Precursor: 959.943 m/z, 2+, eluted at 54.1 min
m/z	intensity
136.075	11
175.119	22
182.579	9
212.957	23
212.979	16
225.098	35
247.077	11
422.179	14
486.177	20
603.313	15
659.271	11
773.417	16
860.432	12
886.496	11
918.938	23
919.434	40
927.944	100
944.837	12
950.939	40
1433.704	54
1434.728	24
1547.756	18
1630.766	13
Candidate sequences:
1. HSM[Oxidation]NPFC[Propionamide]EIAVEEAVR (90%)
Modifications: oxidation on M3 and propionamide on C7
Molecular formula: C81H127N23O27S2
Bonds covered: 7 of 15
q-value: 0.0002
Order not fixed by the main ion series: H1-S2, P5-E8, A10-V11, E12-V15
Peaks accounted for: y(1)+ 175.119; b(2)+ 225.098; b(4)-CH4SO+ 422.179; b(4)+ 486.177; y(5)+ 603.313; y(7)+ 773.417; y(8)+ 886.496; prec-CH4SO++ 927.944; prec-H2O++ 950.939; y(12)+ 1433.704; y(13)+ 1547.756

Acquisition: The sample comes from Bos taurus. Conditions of this sample: strain: German Holstein; material: kidney cortex and medulla; medium: total mixed ration, 15% crude protein. The peptides come from proteins digested with trypsin. Source instrument: Q Exactive HF.